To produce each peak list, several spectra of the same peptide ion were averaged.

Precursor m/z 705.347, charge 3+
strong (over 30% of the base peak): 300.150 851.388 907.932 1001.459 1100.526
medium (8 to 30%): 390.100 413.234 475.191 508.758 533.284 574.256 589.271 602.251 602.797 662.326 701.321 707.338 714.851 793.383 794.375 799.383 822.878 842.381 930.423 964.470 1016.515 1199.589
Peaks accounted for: y5 at 533.28; y6 +E at 662.33; y7 +H at 799.38; y8 +M at 930.42; y9 +A at 1001.46; y10 +V at 1100.53; y11 +V at 1199.59; y14^2 +C[+57.0215]DI at 794.38; y15^2 +G at 822.88; y16^2 +G at 851.39; y17^2 +L at 907.93; y18^2 +L at 964.47; b3 +GEL at 300.15; b4 +L at 413.23; y16-H2O^2 at 842.38; internal GGC[+57.0215]D at 390.10
Suggested sequence: GELLGGC[+57.0215]DIVVAMHESGELK, probability 0.99
PTMs: carbamidomethylation on C7
Formula: C89H148N24O31S2
Theoretical neutral mass: 2113.0184 Da

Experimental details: In terms of species, the sample is from Zea mays. Fragmentation method: CID.